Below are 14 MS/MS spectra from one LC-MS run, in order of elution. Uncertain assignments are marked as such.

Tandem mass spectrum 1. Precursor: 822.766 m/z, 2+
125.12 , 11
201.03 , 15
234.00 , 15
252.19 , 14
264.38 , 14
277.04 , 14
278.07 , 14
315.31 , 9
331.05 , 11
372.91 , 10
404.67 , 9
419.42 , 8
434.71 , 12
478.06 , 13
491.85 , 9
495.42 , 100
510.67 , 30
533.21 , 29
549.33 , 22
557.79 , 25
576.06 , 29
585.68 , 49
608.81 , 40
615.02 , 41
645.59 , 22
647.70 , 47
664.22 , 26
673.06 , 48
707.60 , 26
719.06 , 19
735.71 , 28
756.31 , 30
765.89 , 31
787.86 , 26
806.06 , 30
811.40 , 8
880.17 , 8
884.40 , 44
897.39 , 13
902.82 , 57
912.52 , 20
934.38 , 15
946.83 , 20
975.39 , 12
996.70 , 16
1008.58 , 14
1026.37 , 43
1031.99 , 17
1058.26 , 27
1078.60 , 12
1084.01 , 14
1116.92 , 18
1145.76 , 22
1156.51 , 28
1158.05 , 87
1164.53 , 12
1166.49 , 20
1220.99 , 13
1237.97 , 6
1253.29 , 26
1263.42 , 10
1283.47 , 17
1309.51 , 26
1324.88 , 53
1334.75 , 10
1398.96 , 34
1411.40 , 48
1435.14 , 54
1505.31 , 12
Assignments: nothing assigned
Call: unassigned

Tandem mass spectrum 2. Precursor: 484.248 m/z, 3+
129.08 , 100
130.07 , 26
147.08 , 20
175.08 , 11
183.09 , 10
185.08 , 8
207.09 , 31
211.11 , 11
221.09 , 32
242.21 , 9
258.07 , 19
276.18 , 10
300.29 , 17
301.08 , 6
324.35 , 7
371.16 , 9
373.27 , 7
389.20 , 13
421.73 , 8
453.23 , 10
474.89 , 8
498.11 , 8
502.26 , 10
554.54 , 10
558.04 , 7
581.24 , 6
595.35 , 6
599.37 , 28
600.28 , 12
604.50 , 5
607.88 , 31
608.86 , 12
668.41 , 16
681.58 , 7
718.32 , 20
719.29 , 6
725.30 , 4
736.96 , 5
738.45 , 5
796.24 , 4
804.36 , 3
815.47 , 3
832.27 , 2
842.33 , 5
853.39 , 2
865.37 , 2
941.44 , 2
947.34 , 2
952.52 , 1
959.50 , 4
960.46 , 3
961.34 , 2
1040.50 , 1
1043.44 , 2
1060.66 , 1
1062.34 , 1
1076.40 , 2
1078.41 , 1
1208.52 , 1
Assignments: nothing assigned
Call: unidentified

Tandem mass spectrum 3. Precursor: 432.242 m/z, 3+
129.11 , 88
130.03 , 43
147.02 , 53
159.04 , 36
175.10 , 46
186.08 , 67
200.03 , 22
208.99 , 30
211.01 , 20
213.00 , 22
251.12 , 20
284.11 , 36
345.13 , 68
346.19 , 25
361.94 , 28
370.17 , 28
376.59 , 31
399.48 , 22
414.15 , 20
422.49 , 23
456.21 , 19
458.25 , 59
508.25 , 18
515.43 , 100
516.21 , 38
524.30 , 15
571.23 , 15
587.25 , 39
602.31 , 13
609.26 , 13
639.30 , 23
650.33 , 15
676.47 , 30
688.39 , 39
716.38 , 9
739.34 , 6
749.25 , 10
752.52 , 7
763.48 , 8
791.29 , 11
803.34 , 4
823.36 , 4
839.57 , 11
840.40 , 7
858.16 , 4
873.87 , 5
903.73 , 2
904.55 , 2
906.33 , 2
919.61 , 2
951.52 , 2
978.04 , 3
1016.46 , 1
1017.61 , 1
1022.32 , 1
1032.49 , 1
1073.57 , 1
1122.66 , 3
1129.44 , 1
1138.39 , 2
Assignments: nothing assigned
Call: not identified

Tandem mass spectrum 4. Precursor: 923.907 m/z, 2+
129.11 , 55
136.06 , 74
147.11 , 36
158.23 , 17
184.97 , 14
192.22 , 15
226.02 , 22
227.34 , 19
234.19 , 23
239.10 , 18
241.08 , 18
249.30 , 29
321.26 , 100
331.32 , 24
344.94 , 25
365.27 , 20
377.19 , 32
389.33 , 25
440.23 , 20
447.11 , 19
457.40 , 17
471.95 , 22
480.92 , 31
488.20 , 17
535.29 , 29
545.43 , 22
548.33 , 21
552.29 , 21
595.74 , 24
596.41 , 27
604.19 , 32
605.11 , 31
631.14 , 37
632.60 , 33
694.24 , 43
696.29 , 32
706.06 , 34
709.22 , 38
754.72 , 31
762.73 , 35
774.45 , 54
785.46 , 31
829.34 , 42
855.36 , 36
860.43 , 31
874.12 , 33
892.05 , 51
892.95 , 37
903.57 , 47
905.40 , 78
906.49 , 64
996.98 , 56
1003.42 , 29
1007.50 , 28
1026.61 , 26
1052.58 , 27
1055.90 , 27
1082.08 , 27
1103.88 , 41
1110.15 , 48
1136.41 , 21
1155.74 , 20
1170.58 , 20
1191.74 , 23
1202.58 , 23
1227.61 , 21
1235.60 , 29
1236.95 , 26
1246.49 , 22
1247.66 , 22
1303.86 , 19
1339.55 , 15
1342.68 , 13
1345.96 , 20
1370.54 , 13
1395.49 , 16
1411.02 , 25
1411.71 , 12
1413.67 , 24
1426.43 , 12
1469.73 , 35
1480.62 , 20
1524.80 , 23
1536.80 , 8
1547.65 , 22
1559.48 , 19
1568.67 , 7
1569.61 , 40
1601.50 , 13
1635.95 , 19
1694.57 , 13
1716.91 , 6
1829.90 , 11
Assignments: nothing assigned
Call: none found

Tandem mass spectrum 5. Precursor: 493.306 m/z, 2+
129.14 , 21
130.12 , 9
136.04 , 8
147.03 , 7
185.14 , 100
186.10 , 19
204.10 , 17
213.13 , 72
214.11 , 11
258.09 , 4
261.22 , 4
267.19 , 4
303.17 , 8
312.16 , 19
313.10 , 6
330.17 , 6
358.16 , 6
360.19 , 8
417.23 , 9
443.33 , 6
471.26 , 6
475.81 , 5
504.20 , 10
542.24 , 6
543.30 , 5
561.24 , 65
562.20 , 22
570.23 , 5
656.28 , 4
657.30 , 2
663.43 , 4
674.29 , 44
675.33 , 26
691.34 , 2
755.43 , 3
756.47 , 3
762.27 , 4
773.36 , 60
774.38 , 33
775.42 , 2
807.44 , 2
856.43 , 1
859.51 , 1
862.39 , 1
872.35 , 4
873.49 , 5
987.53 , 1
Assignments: y1-H2O 129.14, y1 147.03, a2 185.14, y2 204.10, b2 213.13, y3 303.17, b3 312.16, y4 360.19, y5 417.23, y6 504.20, y7 561.24, y7 M+1 562.20, y8-H2O 656.28, y8 674.29, y9-H2O 755.43, y9 773.36, y9 M+1 774.38, y10 872.35
Call: LVVLGSGGVGK
Assignment confidence: 0.99

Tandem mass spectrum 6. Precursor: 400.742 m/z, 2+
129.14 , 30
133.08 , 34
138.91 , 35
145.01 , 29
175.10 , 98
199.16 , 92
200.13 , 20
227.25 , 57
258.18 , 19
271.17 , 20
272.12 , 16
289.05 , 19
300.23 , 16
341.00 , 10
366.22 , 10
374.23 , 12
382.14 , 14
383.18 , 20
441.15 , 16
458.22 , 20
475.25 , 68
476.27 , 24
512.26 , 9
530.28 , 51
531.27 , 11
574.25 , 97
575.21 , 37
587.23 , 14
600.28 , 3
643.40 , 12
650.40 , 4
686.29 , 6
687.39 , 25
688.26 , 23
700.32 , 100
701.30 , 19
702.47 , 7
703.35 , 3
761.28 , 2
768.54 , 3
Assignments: y1 175.10, a2 199.16, b2 227.25, y3-H2O 271.17, y3 289.05, y4-NH3 458.22, y4 475.25, y4 M+1 476.27, b4 512.26, y5 574.25, y5 M+1 575.21, y6 687.39
Call: ILVWGGR
Assignment confidence: 0.90

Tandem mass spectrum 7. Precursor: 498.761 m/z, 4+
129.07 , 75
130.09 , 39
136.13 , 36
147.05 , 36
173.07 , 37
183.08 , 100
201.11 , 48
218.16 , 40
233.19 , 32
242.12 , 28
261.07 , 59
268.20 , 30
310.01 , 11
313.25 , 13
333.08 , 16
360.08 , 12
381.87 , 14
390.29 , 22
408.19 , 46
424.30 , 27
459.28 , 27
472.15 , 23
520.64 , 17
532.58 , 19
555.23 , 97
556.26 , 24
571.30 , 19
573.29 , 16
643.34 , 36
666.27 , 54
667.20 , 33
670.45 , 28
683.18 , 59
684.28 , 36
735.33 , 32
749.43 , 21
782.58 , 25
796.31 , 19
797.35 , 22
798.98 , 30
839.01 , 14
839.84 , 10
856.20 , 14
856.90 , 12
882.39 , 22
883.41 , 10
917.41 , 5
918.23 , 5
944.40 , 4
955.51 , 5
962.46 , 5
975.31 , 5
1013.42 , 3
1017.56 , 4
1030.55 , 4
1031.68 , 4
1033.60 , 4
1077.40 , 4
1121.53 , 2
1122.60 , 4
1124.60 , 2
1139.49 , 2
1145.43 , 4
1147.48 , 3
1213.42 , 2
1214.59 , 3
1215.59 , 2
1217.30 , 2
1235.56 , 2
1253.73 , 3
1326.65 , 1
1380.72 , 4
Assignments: nothing assigned
Call: no confident match

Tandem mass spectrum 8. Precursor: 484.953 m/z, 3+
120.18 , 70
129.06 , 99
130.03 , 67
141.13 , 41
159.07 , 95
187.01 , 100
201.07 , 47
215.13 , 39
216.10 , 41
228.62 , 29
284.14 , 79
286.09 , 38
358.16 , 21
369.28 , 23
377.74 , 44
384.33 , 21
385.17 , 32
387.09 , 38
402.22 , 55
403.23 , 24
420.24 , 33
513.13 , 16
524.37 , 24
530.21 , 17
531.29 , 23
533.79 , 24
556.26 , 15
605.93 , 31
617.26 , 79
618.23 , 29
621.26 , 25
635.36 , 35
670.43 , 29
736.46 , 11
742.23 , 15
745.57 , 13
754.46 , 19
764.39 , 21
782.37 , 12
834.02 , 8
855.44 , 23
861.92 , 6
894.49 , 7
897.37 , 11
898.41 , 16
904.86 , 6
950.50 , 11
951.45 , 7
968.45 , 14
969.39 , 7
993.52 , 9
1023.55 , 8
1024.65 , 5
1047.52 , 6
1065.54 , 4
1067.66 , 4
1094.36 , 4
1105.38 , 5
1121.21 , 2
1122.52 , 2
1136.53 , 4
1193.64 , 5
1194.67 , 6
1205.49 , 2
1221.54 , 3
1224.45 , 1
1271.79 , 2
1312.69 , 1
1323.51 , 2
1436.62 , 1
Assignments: y1-H2O 129.06, y3++ 159.07, a2 215.13, y7++ 377.74, y11++ 605.93, y12++ 670.43, y7 754.46, b7 855.44, b9 1023.55, b9 M+1 1024.65, b10 1136.53, y11-NH3 1193.64
Call: LEEDVLRPALVAK
Assignment confidence: 0.60

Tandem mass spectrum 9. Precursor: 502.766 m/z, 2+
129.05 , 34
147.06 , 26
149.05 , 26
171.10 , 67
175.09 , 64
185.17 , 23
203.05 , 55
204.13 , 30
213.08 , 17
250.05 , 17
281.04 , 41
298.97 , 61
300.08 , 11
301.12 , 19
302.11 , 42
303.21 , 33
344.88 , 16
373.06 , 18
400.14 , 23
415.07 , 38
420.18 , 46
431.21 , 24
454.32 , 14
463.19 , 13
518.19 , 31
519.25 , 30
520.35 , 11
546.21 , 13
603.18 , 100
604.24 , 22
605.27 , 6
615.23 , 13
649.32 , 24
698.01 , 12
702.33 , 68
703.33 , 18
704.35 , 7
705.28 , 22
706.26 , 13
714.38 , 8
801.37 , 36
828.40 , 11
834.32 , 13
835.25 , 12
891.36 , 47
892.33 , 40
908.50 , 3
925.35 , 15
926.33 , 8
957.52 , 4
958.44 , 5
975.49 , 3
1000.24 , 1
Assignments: y1-H2O 129.05, y1 147.06, b2 171.10, y2 250.05, b3 300.08, y4 420.18, y5 519.25, y5 M+1 520.35, y6 705.28, y6 M+1 706.26, y7 834.32, y8 891.36
Call: LGEWVGLCK
Assignment confidence: 0.98

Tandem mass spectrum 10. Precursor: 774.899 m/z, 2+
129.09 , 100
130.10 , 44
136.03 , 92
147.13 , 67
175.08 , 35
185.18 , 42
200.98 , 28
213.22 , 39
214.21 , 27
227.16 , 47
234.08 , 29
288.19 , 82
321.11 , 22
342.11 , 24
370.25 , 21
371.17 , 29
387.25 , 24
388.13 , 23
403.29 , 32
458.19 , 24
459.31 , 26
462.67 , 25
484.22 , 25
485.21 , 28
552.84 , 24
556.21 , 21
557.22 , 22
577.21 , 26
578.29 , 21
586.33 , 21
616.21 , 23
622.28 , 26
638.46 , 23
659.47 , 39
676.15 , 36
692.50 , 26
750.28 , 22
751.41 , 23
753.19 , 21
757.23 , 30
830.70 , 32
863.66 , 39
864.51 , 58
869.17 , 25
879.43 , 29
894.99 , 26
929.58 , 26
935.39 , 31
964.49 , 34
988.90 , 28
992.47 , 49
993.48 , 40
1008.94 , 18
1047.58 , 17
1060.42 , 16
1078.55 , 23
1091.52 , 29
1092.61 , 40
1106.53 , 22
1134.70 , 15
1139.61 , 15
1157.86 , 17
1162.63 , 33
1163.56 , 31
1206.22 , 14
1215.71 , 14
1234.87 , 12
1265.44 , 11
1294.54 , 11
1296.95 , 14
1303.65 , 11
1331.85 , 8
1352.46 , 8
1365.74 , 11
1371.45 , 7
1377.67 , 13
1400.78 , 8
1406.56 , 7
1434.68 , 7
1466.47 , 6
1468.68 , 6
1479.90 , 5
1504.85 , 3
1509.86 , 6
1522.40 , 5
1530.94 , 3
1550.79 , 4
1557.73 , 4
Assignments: y1-H2O 129.09, y1 147.13, b3 288.19, b4 387.25, b5 458.19, b6 557.22, y6 750.28, y7 879.43, y8 992.47, y9 1091.52, y10 1162.63, y10 M+1 1163.56
Call: TADVAVLEEQFAQK
Assignment confidence: 0.95

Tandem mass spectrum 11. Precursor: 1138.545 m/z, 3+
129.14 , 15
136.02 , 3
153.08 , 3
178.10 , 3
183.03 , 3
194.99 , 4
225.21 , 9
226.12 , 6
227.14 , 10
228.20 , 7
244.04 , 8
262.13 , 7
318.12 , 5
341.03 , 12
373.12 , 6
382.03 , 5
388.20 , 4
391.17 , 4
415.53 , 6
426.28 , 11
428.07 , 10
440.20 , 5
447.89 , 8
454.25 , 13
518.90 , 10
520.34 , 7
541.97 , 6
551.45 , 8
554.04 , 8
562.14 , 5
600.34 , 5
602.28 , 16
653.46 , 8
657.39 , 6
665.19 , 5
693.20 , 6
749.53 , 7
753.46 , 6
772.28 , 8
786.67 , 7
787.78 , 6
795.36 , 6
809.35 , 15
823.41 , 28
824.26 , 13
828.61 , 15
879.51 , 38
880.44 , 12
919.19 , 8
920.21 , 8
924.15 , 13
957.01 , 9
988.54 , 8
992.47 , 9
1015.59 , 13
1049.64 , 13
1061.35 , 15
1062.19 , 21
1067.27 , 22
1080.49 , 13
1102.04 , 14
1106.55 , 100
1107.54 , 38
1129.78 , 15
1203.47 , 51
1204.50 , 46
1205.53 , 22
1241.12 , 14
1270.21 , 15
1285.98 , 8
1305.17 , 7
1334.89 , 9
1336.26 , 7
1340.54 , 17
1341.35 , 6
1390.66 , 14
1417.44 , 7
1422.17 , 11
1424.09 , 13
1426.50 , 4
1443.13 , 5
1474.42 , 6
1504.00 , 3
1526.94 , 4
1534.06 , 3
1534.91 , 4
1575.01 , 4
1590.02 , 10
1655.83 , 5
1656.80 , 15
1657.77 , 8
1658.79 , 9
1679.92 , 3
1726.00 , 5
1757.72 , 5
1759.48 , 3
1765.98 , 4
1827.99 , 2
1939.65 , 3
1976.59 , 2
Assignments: nothing assigned
Call: none found

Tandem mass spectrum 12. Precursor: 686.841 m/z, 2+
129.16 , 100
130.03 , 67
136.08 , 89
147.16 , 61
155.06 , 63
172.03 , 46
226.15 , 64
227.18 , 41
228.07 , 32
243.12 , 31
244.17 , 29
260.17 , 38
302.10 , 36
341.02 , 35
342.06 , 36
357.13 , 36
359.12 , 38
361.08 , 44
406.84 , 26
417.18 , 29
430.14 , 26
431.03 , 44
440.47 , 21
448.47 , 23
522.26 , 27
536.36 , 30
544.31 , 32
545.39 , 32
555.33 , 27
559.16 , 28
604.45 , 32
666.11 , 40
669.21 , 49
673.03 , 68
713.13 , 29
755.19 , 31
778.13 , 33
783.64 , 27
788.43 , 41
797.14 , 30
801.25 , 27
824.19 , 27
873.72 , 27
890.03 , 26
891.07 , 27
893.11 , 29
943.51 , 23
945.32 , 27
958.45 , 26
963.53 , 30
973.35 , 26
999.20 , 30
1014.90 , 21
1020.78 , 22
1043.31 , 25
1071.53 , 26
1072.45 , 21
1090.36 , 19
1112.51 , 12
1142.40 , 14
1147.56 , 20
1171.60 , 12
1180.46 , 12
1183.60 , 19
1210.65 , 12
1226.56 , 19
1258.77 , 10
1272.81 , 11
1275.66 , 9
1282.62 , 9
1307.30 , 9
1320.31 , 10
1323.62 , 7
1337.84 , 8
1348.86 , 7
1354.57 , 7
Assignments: nothing assigned
Call: no reliable match

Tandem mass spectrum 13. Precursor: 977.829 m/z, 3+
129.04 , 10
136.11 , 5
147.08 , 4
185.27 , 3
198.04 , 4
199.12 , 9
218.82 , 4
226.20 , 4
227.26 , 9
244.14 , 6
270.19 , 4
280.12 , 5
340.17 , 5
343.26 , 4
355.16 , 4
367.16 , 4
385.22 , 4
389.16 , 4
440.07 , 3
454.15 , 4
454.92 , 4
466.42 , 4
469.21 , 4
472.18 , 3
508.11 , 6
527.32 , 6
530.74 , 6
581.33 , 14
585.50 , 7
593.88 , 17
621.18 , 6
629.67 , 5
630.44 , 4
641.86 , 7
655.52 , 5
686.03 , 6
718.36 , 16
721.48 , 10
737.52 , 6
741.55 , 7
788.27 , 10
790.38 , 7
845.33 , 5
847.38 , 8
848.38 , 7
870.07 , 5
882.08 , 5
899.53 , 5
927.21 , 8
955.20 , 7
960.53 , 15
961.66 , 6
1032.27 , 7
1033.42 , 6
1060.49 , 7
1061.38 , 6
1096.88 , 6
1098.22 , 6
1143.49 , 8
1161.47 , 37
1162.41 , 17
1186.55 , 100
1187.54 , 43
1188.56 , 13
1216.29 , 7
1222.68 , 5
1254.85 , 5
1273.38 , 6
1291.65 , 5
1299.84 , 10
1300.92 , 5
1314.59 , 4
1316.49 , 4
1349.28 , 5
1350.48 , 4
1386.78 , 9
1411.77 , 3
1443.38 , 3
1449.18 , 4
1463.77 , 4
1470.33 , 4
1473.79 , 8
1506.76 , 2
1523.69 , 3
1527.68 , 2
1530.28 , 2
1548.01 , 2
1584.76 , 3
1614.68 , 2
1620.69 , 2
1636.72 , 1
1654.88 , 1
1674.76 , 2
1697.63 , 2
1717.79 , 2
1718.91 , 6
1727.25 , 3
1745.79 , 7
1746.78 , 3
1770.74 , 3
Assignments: nothing assigned
Call: unassigned

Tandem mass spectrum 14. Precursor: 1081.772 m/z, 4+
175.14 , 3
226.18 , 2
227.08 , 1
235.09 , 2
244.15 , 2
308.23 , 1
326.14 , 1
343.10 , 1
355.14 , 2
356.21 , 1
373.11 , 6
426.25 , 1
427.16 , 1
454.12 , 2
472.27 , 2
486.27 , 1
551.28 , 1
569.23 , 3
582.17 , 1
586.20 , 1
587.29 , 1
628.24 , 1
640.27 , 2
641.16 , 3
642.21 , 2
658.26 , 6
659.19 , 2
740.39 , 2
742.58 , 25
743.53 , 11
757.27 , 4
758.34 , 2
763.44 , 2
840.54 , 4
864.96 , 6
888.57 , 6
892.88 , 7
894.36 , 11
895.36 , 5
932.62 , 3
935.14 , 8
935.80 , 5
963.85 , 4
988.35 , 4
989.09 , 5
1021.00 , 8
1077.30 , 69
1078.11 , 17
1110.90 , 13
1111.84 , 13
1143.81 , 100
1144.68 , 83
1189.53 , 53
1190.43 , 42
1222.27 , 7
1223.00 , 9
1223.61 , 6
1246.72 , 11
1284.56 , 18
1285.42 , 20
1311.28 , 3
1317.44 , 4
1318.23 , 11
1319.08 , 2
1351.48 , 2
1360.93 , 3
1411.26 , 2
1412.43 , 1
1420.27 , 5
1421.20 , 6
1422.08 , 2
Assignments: nothing assigned
Call: unidentified

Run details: The sample under study is from Xenopus laevis. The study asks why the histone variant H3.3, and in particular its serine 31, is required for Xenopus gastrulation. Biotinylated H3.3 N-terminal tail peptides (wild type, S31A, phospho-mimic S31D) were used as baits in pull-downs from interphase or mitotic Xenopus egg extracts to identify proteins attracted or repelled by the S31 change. Recorded for this sample: material: egg extract; extract: biotinylated H3.3 N-terminal tail peptide pull-down, streptavidin beads. Enzyme: trypsin. Acquisition: HCD on Orbitrap Fusion. Low-resolution MS/MS; allow 0.5 m/z on fragment masses.